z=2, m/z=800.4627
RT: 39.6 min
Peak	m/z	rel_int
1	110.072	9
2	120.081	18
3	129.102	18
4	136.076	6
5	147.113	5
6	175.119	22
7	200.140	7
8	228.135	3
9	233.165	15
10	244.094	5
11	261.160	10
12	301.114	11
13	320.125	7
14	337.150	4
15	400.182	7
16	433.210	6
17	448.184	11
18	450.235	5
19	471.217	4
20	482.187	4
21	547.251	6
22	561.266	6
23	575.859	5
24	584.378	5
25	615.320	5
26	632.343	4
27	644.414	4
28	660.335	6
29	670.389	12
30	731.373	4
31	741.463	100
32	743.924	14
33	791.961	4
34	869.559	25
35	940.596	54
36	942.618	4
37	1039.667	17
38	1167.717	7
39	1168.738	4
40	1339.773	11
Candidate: IFGDQVAKPGSIIVR
Assignment confidence: 99%
PTMs: none | Molecular formula: C73H122N20O20 | Precursor mass error: -2.2 ppm | Backbone bonds with an ion: 9 of 14 | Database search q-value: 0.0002 | Observed mass: 1598.911 Da | Order not shown by the fragments: G3-D4, G10-V14
Matched peaks:
y7	741.463
y9	940.596
y8	869.559
y1	175.119
imm. F	120.081
y10	1039.667
a2	233.165
y14^2	743.924
y13^2	670.389
internal-FGDQ	448.184
y13	1339.773
internal-GDQ	301.114
b2	261.160
internal-FGD	320.125
internal-AK	200.140
internal-GDQV	400.182
y11	1167.717
b5	561.266
b6	660.335
b4	433.210
internal-DQ	244.094
a6	632.343
y6	644.414
b7	731.373
internal-QV	228.135

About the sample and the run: The proteins underwent trypsin digestion. MS2 fragmentation method: HCD.